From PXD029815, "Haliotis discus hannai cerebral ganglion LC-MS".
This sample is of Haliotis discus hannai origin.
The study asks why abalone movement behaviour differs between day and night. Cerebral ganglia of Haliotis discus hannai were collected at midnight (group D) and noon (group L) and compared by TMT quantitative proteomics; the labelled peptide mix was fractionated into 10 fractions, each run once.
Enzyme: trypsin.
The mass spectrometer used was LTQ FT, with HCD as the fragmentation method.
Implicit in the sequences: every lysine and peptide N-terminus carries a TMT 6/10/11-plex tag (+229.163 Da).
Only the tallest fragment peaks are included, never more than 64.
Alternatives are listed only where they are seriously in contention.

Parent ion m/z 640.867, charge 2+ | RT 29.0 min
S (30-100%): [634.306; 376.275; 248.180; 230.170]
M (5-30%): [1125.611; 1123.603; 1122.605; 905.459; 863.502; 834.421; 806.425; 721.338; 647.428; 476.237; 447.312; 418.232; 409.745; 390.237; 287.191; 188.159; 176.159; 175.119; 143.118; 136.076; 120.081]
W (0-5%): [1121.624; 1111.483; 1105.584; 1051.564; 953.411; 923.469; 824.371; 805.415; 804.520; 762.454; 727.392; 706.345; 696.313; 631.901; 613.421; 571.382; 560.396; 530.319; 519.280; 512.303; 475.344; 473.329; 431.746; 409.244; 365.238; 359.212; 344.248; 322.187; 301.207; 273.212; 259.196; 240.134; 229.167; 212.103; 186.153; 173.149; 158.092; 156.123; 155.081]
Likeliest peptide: GMTDSLAK (99%)
PTMs: only the fixed ones
Chemical formula: C49[13C]8H99N11[15N]2O17S
Explained intensity: 50%
Bond coverage: 7 of 7
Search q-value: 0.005
Source protein: Paramyosin (A0A286QYA2)
Stretches of unproven order: none
Peaks accounted for:
230.170  cleaved tag
376.275  y1
634.306  b4
647.428  y4
447.312  y2
287.191  b1
834.421  b6
721.338  b5
905.459  b7
418.232  b2
390.237  a2
806.425  a6
863.502  y6
762.454  y5
560.396  y3
519.280  b3
259.196  a1